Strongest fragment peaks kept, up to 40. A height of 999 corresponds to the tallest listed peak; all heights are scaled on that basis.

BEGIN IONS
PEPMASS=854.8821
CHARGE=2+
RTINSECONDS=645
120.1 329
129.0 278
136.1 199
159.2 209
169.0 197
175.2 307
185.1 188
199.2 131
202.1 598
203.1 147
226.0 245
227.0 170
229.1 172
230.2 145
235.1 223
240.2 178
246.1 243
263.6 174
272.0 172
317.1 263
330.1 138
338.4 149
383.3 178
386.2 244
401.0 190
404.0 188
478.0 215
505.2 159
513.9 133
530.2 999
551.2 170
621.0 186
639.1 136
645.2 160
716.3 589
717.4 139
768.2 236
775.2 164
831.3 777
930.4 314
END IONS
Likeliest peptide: NSDSFIDVDADFHAR - almost certain
Theoretical neutral mass: 1707.7489 Da
Peak annotations: 120.1: Imm-F, 175.2: y1, 185.1: b2-17, 202.1: b2, 229.1: y2-17, 246.1: y2, 317.1: b3, 383.3: y3, 386.2: b4-18, 404.0: b4, 530.2: y4, 551.2: b5, 645.2: y5, 716.3: y6, 717.4: y6 M+1, 831.3: y7, 930.4: y8

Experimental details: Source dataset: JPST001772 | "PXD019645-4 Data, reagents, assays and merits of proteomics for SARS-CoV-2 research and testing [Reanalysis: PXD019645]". Protease used: trypsin. These spectra were measured on Orbitrap Fusion Lumos. The fragment scans are low resolution (about ±0.5 m/z).